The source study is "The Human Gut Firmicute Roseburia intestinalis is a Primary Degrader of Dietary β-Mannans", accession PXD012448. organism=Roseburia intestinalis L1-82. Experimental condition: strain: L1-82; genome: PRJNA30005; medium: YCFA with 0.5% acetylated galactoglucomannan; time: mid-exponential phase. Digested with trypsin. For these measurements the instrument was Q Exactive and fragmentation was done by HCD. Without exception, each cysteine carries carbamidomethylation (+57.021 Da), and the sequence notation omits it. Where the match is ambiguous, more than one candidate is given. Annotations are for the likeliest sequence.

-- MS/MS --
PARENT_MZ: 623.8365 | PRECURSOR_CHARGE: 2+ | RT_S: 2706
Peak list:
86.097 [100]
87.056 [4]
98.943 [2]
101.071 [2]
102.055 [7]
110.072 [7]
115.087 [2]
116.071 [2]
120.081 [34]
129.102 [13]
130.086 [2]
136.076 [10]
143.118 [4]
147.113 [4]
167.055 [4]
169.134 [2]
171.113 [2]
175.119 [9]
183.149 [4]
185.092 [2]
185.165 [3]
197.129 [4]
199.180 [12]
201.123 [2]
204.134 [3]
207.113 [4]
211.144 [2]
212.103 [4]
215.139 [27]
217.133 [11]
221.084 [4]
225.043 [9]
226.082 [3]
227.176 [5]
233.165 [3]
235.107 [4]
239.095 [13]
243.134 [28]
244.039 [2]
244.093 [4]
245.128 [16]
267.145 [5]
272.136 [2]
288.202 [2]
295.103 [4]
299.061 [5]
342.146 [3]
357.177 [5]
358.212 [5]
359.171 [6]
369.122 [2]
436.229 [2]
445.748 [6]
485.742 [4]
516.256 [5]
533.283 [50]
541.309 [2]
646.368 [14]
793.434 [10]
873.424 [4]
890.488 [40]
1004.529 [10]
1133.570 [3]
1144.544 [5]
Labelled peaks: 175.119: y1, 436.229: y3, 533.283: y4, 646.368: y5, 793.434: y6, 890.488: y7, 445.748: y7(2+), 1004.529: y8, 1133.570: y9, 243.134: b2, 357.177: b3, 272.136: y2-17, 516.256: y4-17, 215.139: a2, 183.149: internal-LP-28, 211.144: internal-LP, 212.103: internal-NP, 217.133: internal-PF-28, 226.082: internal-EN-18, 244.093: internal-EN, 245.128: internal-PF, 358.212: internal-PFL, 359.171: internal-NPF, 86.097: Imm-L/I, 87.056: Imm-N, 102.055: Imm-E, 120.081: Imm-F
Best candidate: IENPFLPFNR (firm, 99%)
Mods: none; Elemental formula: C59H87N15O15; Calculated monoisotopic mass: 1245.6506 Da; Precursor mass error: +6.3 ppm; Explained intensity: 72%; Bond coverage: 8 of 9; Measured neutral mass: 1245.658 Da; Order not fixed by the main ion series: F8-N9